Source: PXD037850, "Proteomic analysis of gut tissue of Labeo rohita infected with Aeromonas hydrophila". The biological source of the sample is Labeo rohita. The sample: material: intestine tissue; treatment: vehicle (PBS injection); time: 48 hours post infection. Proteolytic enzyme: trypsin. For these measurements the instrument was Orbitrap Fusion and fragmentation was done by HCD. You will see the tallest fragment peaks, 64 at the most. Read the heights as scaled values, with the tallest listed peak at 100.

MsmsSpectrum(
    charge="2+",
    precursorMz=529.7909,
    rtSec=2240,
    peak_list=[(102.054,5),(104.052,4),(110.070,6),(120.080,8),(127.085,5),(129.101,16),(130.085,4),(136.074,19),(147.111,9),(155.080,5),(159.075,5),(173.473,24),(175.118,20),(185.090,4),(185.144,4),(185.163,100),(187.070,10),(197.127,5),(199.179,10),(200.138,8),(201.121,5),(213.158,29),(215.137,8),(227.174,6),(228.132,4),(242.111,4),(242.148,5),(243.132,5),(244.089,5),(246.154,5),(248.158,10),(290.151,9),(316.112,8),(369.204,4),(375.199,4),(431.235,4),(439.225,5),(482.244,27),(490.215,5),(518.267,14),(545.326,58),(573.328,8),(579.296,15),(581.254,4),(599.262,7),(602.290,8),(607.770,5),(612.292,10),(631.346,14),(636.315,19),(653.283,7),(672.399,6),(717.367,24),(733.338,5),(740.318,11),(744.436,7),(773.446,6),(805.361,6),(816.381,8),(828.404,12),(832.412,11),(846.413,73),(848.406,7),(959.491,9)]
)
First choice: VIEGDPSITK
How sure: 0.99
PTMs: none; Elemental formula: C46H79N11O17; Precursor error: +1.6 ppm; Cleavages seen: 6 of 9; Protein: Periostin isoform X1 (ROHU_012140, A0A498LEZ7)
What each peak is: y1 147.11, y2 248.16, y5 545.33, y7 717.37, y8 846.41, y9 959.49, b2 213.16, y1-H2O 129.10, y1-NH3 130.09, y8-H2O 828.40, a2 185.16, internal-EG-CO 159.08, internal-PS 185.09, internal-EG 187.07, internal-IT-H2O 197.13, internal-SI 201.12, internal-IT 215.14, internal-IE 243.13, immonium E 102.05